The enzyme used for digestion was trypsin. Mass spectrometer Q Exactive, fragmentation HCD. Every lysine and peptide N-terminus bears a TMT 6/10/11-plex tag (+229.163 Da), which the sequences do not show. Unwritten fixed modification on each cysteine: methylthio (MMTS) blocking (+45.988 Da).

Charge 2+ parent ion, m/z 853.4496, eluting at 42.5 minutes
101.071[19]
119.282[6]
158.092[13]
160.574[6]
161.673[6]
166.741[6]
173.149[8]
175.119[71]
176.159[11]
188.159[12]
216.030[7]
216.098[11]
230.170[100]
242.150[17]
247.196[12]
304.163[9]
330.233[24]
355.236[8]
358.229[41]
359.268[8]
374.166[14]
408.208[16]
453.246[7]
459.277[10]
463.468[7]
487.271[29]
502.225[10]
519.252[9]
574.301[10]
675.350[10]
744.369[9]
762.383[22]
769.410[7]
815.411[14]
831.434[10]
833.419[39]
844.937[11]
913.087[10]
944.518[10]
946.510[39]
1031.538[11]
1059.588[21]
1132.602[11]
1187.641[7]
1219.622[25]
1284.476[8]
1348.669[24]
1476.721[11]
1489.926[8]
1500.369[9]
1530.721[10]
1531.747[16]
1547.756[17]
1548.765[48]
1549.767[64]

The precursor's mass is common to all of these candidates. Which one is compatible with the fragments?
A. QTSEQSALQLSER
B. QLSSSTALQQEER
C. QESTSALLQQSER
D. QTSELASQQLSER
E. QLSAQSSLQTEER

QESTSALLQQSER, candidate C. Matched b and y ions: 7 for A, 4 for B, 17 for C, 8 for D and 4 for E.

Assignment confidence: 99%
Identified fragments: {"imm(Q)": 101.071, "y1-17": 158.092, "y1": 175.119, "int QS": 216.098, "tag ion": 230.170, "int LQ": 242.150, "y2": 304.163, "a1": 330.233, "int LLQ": 355.236, "b1": 358.229, "y3-17": 374.166, "a2": 459.277, "b2": 487.271, "y4-17": 502.225, "y4": 519.252, "b3": 574.301, "b4": 675.350, "b5-18": 744.369, "b5": 762.383, "b6-18": 815.411, "b6": 833.419, "precursor-17(2+)": 844.937, "y8": 944.518, "b7": 946.510, "y9": 1031.538, "b8": 1059.588, "y10": 1132.602, "b9": 1187.641, "y11": 1219.622, "y12": 1348.669}